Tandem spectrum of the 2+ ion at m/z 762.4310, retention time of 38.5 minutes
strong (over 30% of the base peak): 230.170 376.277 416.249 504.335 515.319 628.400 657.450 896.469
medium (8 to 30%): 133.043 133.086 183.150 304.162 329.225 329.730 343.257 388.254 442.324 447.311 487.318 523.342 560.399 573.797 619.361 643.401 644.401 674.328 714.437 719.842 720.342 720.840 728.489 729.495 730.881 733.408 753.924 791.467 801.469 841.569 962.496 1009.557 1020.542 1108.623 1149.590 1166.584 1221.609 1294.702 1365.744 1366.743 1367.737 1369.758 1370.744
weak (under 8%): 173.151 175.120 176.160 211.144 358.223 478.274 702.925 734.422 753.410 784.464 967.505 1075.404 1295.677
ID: [TMT6plex]-WVIYNDQK[TMT6plex] (confidence 99%)
Modified residues: a TMT 6/10/11-plex tag on the N-terminus and a TMT 6/10/11-plex tag on K8; Calculated monoisotopic mass: 1522.8550 Da; Share of listed intensity explained: 44%; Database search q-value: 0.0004; Protein's organism: Mus musculus; Measured neutral mass: 1522.847 Da
Peaks accounted for: 376.277 -> y(1), 504.335 -> y(2), 619.361 -> y(3), 733.408 -> y(4), 896.469 -> y(5), 1009.557 -> y(6), 1108.623 -> y(7), 416.249 -> b(1), 515.319 -> b(2), 628.400 -> b(3), 791.467 -> b(4), 1020.542 -> b(6), 388.254 -> a(1), 487.318 -> a(2), 753.924 -> parent-NH3^2, 230.170 -> intact tag

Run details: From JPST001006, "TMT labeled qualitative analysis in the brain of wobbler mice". In terms of species, the sample is from Mus musculus. The study compares brain proteomes of wobbler mice, a model of amyotrophic lateral sclerosis (ALS), with wild-type littermates. Samples were TMT-labelled, pooled and fractionated at high pH; each run is one fraction of the pooled mixture. The sample: material: brain; tmt mix: wobbler and wild type; fraction: 5. Enzymatic digestion was performed using trypsin. MS instrument: Q Exactive.